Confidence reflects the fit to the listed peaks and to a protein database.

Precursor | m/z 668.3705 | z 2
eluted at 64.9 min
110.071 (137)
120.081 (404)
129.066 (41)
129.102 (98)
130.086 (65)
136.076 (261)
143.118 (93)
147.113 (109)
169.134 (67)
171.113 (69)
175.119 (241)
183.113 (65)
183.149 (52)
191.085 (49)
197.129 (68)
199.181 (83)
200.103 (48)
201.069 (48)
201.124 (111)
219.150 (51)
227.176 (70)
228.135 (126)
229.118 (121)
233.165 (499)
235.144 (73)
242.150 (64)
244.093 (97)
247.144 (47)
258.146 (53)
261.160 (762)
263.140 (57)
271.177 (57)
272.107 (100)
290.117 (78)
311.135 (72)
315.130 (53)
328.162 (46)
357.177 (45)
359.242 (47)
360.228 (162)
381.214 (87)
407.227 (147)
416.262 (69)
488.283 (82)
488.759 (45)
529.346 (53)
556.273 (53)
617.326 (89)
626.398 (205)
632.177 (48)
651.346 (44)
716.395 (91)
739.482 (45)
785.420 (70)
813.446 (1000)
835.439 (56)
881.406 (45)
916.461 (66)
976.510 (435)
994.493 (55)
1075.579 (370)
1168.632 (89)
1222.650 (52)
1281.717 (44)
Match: IFVYPVEEAIR
Est. probability: 99%
Not ruled out: none
Modified residues: none
Molecular formula: C64H98N14O17
Mass error: +2.3 ppm
Bond coverage: 9 of 10
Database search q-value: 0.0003
Precursor neutral mass: 1334.726 Da
Annotation:
175.119	y1
359.242	y3
488.283	y4
617.326	y5
716.395	y6
813.446	y7
407.227	y7^2+
976.510	y8
488.759	y8^2+
1075.579	y9
1222.650	y10
261.160	b2
360.228	b3
271.177	y2-17
233.165	a2
169.134	PV-28 internal
197.129	PV internal
201.124	VE-28 internal
219.150	FV-28 internal
229.118	VE internal
235.144	VY-28 internal
247.144	FV internal
263.140	VY internal
120.081	imm. F
136.076	imm. Y

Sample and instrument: The protease here was trypsin. Measured on Orbitrap Exploris 480 (HCD).